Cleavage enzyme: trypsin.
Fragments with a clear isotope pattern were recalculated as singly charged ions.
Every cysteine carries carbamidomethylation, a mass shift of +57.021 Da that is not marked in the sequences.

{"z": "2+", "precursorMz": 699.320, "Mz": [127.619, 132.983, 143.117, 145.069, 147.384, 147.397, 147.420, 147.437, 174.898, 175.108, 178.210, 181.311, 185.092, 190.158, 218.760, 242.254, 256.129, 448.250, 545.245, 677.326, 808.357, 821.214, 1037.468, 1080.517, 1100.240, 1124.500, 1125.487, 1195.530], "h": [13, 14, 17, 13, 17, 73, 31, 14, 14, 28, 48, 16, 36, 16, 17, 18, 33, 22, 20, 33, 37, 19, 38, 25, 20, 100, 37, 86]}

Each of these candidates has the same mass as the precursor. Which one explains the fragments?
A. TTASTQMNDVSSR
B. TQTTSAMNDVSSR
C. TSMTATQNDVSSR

A

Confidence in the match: firm
Fragment annotation:
175.108 → a2
185.092 → b2-H2O
256.129 → b3-H2O
448.250 → y4
677.326 → y6
808.357 → y7
1037.468 → y9
1124.500 → y10
1195.530 → y11